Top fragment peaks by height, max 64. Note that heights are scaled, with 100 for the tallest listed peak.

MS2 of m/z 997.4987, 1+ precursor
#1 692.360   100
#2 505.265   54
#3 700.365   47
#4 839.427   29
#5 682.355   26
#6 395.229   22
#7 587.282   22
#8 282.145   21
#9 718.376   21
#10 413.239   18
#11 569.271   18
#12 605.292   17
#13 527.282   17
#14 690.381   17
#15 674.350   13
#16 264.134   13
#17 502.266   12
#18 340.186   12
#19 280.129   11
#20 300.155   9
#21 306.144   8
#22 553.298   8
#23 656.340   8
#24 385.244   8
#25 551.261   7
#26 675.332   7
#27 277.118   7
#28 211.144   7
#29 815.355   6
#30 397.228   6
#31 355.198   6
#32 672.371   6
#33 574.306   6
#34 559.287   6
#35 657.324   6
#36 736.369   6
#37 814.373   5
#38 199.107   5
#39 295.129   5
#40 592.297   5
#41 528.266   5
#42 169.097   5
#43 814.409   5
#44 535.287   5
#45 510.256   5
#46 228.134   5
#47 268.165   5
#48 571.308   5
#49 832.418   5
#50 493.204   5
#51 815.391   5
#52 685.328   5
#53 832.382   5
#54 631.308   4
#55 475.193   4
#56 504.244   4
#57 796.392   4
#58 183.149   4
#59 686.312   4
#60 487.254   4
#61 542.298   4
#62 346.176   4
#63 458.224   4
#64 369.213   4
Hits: {"SAFPTTINF": 0.99}
PTMs: none
Elemental formula: C47H68N10O14
Calculated monoisotopic mass: 996.4916 Da
Error: -0.2 ppm
Matched intensity: 53%
Bonds covered: 6 of 8
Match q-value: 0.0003
Protein match: Melanoma-associated antigen 1 (MAGEA1, P43355)
Position in protein: 62-70
Precursor neutral mass: 996.491 Da
Fragment matches: 199.107 = internal PT, 228.134 = internal IN, 280.129 = y2, 282.145 = internal PTT-H2O, 300.155 = internal PTT, 306.144 = b3, 346.176 = internal FPT, 413.239 = internal PTTI, 504.244 = b5, 527.282 = internal PTTIN, 587.282 = b6-H2O, 605.292 = b6, 674.350 = y6-H2O, 675.332 = y6-NH3, 690.381 = a7, 692.360 = y6, 700.365 = b7-H2O, 718.376 = b7, 814.409 = b8-H2O, 815.391 = b8-NH3, 832.418 = b8, 839.427 = y7
Probable second peptide in the scan: NSFGSPLEF, 1+, precursor 997.46. Ions: 295.129 = y2, 493.204 = b5, 505.265 = y4, 592.297 = y5, 832.382 = b8

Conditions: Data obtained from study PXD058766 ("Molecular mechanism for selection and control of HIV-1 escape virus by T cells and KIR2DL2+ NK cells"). Organisms in this study: Homo sapiens and Human immunodeficiency virus 1. The sample: strain: CD4.221-C*12:02; material: B lymphoblastoid cells; treatment: HIV-1 NL4-3 PolV472A infection; genotype: virus Pol V472A mutant; time: 3 days post infection; extract: HLA class I peptides (W6/32 immunoprecipitation); fraction: even fraction pool. A protease was not used on the sample before the peptides were measured. Acquired on Q Exactive HF.